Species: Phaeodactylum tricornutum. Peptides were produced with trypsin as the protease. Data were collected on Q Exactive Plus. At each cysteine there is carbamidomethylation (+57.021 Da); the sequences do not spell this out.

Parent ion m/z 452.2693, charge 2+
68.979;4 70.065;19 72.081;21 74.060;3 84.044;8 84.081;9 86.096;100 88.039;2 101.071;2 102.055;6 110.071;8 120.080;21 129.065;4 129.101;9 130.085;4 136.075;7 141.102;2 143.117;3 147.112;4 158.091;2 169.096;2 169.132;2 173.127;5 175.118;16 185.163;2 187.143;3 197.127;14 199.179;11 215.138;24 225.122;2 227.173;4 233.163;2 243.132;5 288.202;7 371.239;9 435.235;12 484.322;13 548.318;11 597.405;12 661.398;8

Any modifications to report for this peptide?
Yes. What should be reported: oxidation on M5.

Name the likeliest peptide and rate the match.
ELLIM[Oxidation]IR - secure, 99%

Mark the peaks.
175.118 = y1 +R | 288.202 = y2 +I | 435.235 = y3 +M[Oxidation] | 548.318 = y4 +I | 661.398 = y5 +L | 243.132 = b2 +EL | 158.091 = y1-NH3 | 371.239 = y3-CH4SO | 484.322 = y4-CH4SO | 597.405 = y5-CH4SO | 225.122 = b2-H2O | 102.055 = a1 | 215.138 = a2 | 199.179 = LL-CO internal | 227.173 = LL internal | 84.044 = immonium E-H2O | 86.096 = immonium L/I

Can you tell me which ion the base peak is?
m/z 86.096 is assigned as immonium L/I, that is, the immonium ion of leucine or isoleucine.

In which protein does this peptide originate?
Pyruvate kinase (PK1, Q2TSX0), residues 196 to 202 (shared; other genes: 1).